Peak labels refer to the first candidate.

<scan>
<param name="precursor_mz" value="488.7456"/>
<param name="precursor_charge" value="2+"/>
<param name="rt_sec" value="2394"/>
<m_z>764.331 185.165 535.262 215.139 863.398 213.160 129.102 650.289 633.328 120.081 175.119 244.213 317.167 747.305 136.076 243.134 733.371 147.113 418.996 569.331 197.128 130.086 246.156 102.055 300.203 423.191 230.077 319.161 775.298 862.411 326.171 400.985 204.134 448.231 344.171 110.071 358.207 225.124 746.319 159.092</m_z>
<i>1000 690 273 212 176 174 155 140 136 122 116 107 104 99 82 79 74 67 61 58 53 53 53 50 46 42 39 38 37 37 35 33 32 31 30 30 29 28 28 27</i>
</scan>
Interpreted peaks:
* 175.119 = y1 +R
* 448.231 = y3 +SW
* 535.262 = y4 +S
* 650.289 = y5 +D
* 764.331 = y6 +N
* 863.398 = y7 +V
* 213.160 = b2 +LV
* 344.171 = y2-NH3
* 746.319 = y6-H2O
* 747.305 = y6-NH3
* 185.165 = a2
* 230.077 = internal ND
* 159.092 = W immonium
Peptide: LVNDSSWR
Probability: 99%
Mass error: -0.8 ppm; Protein match: HEAT repeat domain containing protein (EHI_124870, C4M981); Protein positions: 371-378; Organism: Entamoeba histolytica

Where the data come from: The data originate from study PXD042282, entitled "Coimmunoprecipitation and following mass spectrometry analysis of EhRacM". The biological source of the sample is Entamoeba histolytica HM-1:IMSS. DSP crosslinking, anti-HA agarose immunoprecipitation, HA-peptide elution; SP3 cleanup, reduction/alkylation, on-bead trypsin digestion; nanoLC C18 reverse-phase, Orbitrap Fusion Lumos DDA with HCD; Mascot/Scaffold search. Conditions of this sample: strain: HM-1:IMSS; material: trophozoites; genotype: HA-EhRacM overexpression; treatment: DSP crosslinking; medium: BIS medium; extract: anti-HA co-immunoprecipitation eluate. Proteolysis: trypsin. Measurements were performed with Orbitrap Fusion Lumos as the instrument.